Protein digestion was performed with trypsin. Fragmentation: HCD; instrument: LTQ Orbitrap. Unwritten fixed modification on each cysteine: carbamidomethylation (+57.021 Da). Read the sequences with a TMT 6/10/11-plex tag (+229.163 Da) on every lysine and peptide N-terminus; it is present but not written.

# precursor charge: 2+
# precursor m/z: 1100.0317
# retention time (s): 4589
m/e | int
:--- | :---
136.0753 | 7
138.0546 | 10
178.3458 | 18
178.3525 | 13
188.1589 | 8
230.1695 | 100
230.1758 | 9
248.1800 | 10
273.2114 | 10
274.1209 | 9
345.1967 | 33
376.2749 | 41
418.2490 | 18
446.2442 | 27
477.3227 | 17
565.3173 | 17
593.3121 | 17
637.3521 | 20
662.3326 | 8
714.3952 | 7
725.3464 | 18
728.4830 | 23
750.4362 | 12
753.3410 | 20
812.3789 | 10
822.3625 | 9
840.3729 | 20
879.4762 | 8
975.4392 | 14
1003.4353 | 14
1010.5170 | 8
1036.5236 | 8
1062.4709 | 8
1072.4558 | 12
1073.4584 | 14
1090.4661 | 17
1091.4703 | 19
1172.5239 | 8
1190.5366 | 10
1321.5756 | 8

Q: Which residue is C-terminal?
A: Lysine, i.e. K.

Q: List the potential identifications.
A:
#1 DTFCSYSVMELCTK (very strong, 99%)

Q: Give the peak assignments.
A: 376.2749 (y1) | 477.3227 (y2) | 637.3521 (y3) | 750.4362 (y4) | 879.4762 (y5) | 1010.5170 (y6) | 345.1967 (b1) | 446.2442 (b2) | 593.3121 (b3) | 753.3410 (b4) | 840.3729 (b5) | 1003.4353 (b6) | 1090.4661 (b7) | 822.3625 (b5-H2O) | 1072.4558 (b7-H2O) | 418.2490 (a2) | 565.3173 (a3) | 725.3464 (a4) | 812.3789 (a5) | 975.4392 (a6) | 1062.4709 (a7) | 274.1209 (int LC) | 136.0753 (Y immonium) | 230.1695 (whole tag) | 1073.4584 (b7-H2O 13C) | 1091.4703 (b7 13C)

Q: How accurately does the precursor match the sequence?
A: With a calculated m/z of 1100.0304, the error comes to +1.1 ppm.

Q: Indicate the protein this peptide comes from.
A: Disco-interacting protein 2 homolog B (DIP2B, Q9P265, Homo sapiens), residues 1247 to 1260 (not unique: other genes encoding it, 3).